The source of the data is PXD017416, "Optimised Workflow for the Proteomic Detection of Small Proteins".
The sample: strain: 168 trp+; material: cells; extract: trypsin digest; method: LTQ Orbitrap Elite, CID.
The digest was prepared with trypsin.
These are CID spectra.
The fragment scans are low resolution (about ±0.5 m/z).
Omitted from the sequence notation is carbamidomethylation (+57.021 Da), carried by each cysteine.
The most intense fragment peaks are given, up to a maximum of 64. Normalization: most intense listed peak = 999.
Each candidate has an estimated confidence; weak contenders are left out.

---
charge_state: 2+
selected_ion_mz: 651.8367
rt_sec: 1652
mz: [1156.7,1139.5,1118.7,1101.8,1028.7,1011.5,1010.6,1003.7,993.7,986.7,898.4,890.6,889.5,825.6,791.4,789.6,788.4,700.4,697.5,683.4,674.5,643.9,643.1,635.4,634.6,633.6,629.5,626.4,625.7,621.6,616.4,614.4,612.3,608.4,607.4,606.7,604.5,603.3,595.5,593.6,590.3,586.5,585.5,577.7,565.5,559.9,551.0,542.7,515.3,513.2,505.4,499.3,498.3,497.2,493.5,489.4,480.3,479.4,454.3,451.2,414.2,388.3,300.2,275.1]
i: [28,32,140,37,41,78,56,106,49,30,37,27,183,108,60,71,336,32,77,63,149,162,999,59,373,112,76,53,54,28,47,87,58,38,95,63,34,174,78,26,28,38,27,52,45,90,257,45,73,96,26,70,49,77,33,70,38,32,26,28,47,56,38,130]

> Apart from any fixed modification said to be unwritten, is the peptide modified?
No, none.

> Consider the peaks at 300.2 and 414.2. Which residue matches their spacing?
Observed 114.0, residue mass 114.0, matched to asparagine (N).

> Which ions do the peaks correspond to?
  275.1 y3+ +GAK
  388.3 y4+ +I
  489.4 y5+ +T
  603.3 y6+ +N
  674.5 y7+ +A
  788.4 y8+ +N
  889.5 y9+ +T
  1003.7 y10+ +N
  1118.7 y11+ +D
  559.9 y11++
  300.2 b3+ +LAD
  414.2 b4+ +N
  515.3 b5+ +T
  700.4 b7+ +NA
  1156.7 b12+
  551.0 y11-H2O++
  497.2 b5-H2O+
  612.3 b6-NH3+
  683.4 b7-NH3+
  898.4 b9-NH3+
  1011.5 b10-NH3+
  1139.5 b12-NH3+
  643.1 precursor-H2O++
  604.5 y6+ M+1
  789.6 y8+ M+1
  890.6 y9+ M+1

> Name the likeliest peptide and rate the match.
LADNTNANTIGAK
Confidence in the match: firm, 99%

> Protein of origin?
General stress protein 17M (yflT, P80241), residues 44 to 56.

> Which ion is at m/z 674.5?
At m/z 674.5 the ion is y7+, which denotes the last 7 residues (ANTIGAK), charge 1+.